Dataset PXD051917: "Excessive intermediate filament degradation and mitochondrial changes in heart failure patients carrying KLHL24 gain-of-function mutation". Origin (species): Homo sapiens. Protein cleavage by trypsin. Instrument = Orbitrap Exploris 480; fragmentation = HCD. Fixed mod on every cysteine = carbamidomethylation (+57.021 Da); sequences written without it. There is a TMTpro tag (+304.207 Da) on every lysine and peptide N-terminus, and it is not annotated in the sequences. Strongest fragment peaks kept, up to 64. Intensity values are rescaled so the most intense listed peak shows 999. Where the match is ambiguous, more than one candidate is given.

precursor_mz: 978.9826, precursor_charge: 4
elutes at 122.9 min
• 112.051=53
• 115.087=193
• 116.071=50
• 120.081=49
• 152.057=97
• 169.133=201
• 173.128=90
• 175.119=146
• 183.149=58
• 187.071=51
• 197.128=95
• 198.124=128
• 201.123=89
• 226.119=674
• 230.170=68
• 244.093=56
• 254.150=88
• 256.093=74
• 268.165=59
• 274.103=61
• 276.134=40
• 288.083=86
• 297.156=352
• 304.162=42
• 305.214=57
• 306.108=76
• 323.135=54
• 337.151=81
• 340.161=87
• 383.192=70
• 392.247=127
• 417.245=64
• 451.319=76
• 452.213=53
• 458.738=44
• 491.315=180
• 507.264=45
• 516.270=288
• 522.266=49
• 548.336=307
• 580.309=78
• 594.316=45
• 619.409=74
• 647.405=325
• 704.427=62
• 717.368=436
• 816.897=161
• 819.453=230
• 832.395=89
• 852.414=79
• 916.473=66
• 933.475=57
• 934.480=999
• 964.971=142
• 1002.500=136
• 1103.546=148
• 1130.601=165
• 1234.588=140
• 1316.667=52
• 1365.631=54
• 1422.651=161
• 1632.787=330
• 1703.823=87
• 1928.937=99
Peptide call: SVGVGDDPVGESLENPQPQAPLGMMTGLDHYIER, very high, 99%
Modifications: only the fixed ones | Calculated mass: 3911.8994 Da | Matched intensity: 84% | Backbone bonds with an ion: 23 of 33 | Source protein: KN motif and ankyrin repeat domain-containing protein 1 (KANK1, Q14678) | Protein positions: 796-829 | Residues the ladder does not order: P8-V9, G10-E11, S12-Q17, P18-Q19, P21-L22, G27-L28
Identified fragments:
169.133	internal PV-CO
173.128	internal SL-CO
175.119	y1
187.071	internal GE
197.128	internal PV
198.124	internal PQ-CO
201.123	internal SL
226.119	internal PQ
244.093	internal EN
254.150	internal PVG
256.093	internal GES-H2O
268.165	internal PLG
274.103	internal GES
288.083	internal GDD
297.156	internal PQA
304.162	y2
305.214	cleaved tag
340.161	internal NPQ
383.192	internal PVGE
392.247	b1
417.245	y3
491.315	b2
522.266	internal PQPQA
548.336	b3
580.309	y4
619.409	a4
647.405	b4
704.427	b5
717.368	y5
816.897	y14²⁺
819.453	b6
832.395	y6
852.414	y15²⁺
916.473	b7-H2O
934.480	b7
964.971	y17²⁺
1002.500	y8
1103.546	y9
1130.601	b9
1234.588	y10
1316.667	b11
1365.631	y11
1422.651	y12
1632.787	y14
1703.823	y15
1928.937	y17